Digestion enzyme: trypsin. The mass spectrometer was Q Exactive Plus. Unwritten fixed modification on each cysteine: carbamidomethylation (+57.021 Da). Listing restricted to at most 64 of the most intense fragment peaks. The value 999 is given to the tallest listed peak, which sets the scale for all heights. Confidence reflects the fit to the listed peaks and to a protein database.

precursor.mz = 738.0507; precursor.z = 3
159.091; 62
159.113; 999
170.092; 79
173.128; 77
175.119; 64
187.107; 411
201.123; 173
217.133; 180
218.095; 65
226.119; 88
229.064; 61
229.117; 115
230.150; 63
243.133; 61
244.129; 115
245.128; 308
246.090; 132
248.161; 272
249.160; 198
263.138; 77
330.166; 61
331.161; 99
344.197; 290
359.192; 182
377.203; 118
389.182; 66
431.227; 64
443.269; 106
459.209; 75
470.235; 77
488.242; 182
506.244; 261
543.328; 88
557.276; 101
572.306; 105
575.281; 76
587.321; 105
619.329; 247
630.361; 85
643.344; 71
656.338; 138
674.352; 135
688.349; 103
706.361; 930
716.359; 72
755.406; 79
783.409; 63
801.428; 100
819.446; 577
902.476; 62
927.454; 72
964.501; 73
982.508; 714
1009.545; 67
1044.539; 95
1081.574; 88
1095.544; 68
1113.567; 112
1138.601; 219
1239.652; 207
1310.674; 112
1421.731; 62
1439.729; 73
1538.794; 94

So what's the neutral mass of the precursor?
It comes to 2211.130 Da, via (m/z − 1.00728) × 3.

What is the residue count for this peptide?
Its length is 21 residues.

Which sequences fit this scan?
SVGSPFVVEATGVYLSLEETK (high, 99%)

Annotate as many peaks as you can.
{"y2": 248.161, "y3": 377.203, "y4": 506.244, "y5": 619.329, "y6": 706.361, "y7": 819.446, "y8": 982.508, "y9": 1081.574, "y10": 1138.601, "y11": 1239.652, "y12": 1310.674, "y13": 1439.729, "y14": 1538.794, "b2": 187.107, "b3": 244.129, "b4": 331.161, "b6": 575.281, "b7": 674.352, "y2-H2O": 230.150, "y3-H2O": 359.192, "y6-H2O": 688.349, "y7-H2O": 801.428, "y8-H2O": 964.501, "b3-H2O": 226.119, "b6-H2O": 557.276, "b7-H2O": 656.338, "b8-H2O": 755.406, "b12-H2O": 1113.567, "a2": 159.113, "int(LS-CO)": 173.128, "int(LS)": 201.123, "int(PF-CO)": 217.133, "int(VE)": 229.117, "int(LE)": 243.133, "int(PF)": 245.128, "int(VY)": 263.138, "int(SLE)": 330.166, "int(PFV)": 344.197, "int(GSPF)": 389.182, "int(SPFV)": 431.227, "int(SLEE)": 459.209, "int(PFVVE)": 572.306, "int(PFVVEA)": 643.344}

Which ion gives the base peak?
The peak at m/z 159.113 belongs to a2, i.e. the first 2 residues (SV), charge 1+, minus CO.

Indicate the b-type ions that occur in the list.
b2, b3, b4, b6 and b7.

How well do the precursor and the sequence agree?
Calculated m/z: 738.0510; error: -0.4 ppm.